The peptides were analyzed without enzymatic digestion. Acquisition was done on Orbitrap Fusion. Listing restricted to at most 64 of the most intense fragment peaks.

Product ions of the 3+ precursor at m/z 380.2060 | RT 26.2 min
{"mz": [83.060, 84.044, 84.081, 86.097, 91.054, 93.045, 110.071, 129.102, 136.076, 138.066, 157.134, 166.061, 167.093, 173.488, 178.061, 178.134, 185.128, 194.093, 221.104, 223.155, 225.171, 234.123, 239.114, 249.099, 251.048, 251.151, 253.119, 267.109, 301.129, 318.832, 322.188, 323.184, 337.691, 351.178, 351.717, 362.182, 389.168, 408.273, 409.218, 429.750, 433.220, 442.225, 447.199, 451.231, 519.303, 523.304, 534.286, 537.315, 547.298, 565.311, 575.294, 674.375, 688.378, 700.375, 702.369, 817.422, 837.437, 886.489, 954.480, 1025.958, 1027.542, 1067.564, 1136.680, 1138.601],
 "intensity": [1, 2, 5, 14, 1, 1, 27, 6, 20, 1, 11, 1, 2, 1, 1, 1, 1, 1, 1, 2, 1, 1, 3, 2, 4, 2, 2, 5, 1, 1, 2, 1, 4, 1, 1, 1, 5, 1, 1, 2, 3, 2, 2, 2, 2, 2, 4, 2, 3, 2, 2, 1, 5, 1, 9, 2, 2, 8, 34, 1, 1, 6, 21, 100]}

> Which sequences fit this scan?
ALHELKGHYA
ID confidence: 0.99

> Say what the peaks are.
1138.601 is parent, 954.480 is y8, 110.071 is immonium H, 136.076 is immonium Y, 86.097 is immonium L/I, 157.134 is a2, 886.489 is b8, 1067.564 is y9, 84.081 is immonium K-NH3, 688.378 is y6, 267.109 is HE internal, 534.286 is y9 2+, 433.220 is b4-H2O, 239.114 is HE-CO internal, 451.231 is b4, 575.294 is y5, 322.188 is b3, 253.119 is y2, 251.151 is LH internal, 249.099 is HE-H2O internal, 447.199 is y4, 817.422 is y7, 223.155 is LH-CO internal, 84.044 is immonium E-H2O, 323.184 is KGH internal, 318.832 is y8 3+, 185.128 is b2, 409.218 is y7 2+, 301.129 is HY internal